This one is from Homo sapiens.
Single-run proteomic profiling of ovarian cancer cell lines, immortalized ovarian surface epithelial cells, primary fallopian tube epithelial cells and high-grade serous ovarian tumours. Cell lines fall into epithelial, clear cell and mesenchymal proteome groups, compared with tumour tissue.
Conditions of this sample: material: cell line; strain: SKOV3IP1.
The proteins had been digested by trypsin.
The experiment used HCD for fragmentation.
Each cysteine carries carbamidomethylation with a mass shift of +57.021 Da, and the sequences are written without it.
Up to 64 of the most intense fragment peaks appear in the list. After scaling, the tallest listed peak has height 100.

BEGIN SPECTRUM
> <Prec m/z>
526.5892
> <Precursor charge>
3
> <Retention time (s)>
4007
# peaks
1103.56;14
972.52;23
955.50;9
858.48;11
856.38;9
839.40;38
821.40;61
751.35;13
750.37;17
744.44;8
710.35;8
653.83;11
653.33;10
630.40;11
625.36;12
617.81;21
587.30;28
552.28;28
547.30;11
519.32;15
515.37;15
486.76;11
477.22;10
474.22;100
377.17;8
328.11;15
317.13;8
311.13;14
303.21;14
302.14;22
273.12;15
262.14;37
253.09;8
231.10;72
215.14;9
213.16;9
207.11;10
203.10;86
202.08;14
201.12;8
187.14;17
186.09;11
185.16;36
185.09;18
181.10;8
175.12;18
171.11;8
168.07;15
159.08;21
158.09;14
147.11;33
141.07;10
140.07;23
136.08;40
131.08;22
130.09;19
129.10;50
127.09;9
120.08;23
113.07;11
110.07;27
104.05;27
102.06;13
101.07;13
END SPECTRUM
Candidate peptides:
  ASNAMMNNNDLVRK (confident)
Modifications: none; Formula: C62H108N22O22S2; Explained intensity: 30%; Bonds covered: 11 of 13; Species: Homo sapiens; Measured neutral mass: 1576.746 Da; Residues the ladder does not order: A1-S2, L11-V12
Marked peaks: 129.10 (y1-H2O), 147.11 (y1), 552.28 (y9++), 104.05 (Imm-M), 972.52 (y8), 131.08 (a2), 617.81 (y10++), 159.08 (b2), 130.09 (y1-NH3), 515.37 (y4), 273.12 (b3), 303.21 (y2), 1103.56 (y9), 858.48 (y7), 630.40 (y5), 486.76 (y8++), 653.83 (y11++ iso1), 141.07 (b2-H2O), 653.33 (y11++), 955.50 (y8-NH3), 317.13 (internal NAM), 744.44 (y6), 710.35 (y12++)